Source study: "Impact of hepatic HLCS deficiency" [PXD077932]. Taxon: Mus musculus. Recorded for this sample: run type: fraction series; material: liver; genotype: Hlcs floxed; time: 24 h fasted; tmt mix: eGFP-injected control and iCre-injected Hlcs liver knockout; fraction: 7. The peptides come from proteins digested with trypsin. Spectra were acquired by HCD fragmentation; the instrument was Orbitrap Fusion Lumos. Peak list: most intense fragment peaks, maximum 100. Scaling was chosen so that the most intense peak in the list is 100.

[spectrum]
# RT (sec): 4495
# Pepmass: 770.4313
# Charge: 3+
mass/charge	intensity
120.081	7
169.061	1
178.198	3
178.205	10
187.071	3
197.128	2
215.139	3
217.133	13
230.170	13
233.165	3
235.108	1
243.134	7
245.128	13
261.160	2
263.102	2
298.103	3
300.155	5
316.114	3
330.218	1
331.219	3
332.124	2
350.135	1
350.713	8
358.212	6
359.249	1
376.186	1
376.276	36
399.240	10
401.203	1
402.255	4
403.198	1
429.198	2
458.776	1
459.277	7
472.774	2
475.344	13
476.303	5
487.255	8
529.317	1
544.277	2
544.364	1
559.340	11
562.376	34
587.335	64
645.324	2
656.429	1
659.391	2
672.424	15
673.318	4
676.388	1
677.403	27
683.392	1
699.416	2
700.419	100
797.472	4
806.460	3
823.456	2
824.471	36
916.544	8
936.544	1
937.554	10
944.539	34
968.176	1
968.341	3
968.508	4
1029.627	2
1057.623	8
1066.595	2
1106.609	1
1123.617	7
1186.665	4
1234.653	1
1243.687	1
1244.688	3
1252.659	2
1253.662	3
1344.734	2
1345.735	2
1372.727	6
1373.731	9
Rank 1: (+229.16)-TAGQLPFLEGEIFDSVK(+229.16) - firm, 99%
Elemental formula: C101[13C]8H171N21[15N]2O31
Mass error: +0.0 ppm
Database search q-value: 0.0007
From protein: Ectonucleoside triphosphate diphosphohydrolase 5 (Entpd5, Q9WUZ9)
Organism: Mus musculus
Neutral mass: 2308.272 Da
Peak labels:
- 700.419: b5+
- 587.335: b4+
- 824.471: y5+
- 376.276: y1+
- 562.376: y3+
- 944.539: b7+
- 677.403: y4+
- 672.424: a5+
- 245.128: int(PF)
- 475.344: y2+
- 217.133: int(PF-CO)
- 230.170: whole tag
- 559.340: a4+
- 937.554: y6+
- 1373.731: b11+ isotope
- 487.255: int(PFLE)
- 1057.623: b8+
- 916.544: a7+
- 243.134: int(LE)
- 120.081: immonium F
- 1123.617: y8+
- 459.277: b3+
- 1372.727: b11+
- 358.212: int(LPF)
- 300.155: int(LEG)
- 402.255: b2+
- 1186.665: b9+
- 797.472: b6+
- 673.318: int(PFLEGE)
- 806.460: y5-H2O+
- 215.139: int(LE-CO)
- 187.071: int(EG)
- 233.165: int(FL-CO)
- 298.103: int(EGE-H2O)
- 316.114: int(EGE)
- 331.219: b1+
- 1029.627: a8+
- 544.277: int(PFLEG)
- 659.391: y4-H2O+
- 261.160: int(FL)
- 1252.659: y9+
- 1345.735: a11+ isotope
- 1344.734: a11+
- 263.102: int(FD)
- 1066.595: y7+
- 332.124: int(FDS-H2O)
- 429.198: int(LEGE)
- 169.061: int(EG-H2O)
- 1243.687: b10+
- 350.135: int(FDS)
- 235.108: int(FD-CO)
- 544.364: y3-H2O+
- 683.392: b5-NH3+
- 1234.653: y9-H2O+
- 359.249: y1-NH3+
- 376.186: int(IFD)